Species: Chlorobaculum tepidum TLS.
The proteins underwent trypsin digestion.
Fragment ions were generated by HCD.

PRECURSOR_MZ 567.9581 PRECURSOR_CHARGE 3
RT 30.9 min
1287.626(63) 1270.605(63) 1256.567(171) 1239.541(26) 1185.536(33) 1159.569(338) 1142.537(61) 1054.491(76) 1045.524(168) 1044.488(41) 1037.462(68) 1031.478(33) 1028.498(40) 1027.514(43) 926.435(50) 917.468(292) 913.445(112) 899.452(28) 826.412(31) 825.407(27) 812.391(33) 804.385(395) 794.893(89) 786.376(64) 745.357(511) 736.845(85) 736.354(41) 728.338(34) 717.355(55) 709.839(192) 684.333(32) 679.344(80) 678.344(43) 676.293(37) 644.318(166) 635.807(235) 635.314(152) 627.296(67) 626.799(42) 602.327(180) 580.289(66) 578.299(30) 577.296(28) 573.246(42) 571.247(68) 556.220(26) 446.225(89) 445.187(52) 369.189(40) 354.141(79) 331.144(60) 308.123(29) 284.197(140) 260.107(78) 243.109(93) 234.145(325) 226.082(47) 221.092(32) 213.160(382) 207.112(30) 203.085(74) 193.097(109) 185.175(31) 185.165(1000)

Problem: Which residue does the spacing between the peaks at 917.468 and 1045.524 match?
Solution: Measured gap 128.056 versus residue mass 128.059: a match to glutamine (Q).

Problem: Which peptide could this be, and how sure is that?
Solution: LVAMQNQLSDRPDSK
P(correct): 99%

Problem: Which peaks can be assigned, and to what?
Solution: {"a2": 185.165, "int. AM": 203.085, "b2": 213.160, "y2": 234.145, "int. QN": 243.109, "int. MQ": 260.107, "b3": 284.197, "int. AMQ": 331.144, "int. DRP": 369.189, "int. AMQN": 445.187, "y4": 446.225, "y10++": 580.289, "y5": 602.327, "y11-H2O++": 635.314, "y11-NH3++": 635.807, "y11++": 644.318, "y12++": 709.839, "y6": 717.355, "y13-H2O++": 736.354, "y13-NH3++": 736.845, "y13++": 745.357, "y7-H2O": 786.376, "y14++": 794.893, "y7": 804.385, "y8-H2O": 899.452, "y8": 917.468, "y9-H2O": 1027.514, "y9-NH3": 1028.498, "y9": 1045.524, "y10-NH3": 1142.537, "y10": 1159.569, "y11-NH3": 1270.605, "y11": 1287.626}

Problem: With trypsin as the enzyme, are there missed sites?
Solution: No site was missed.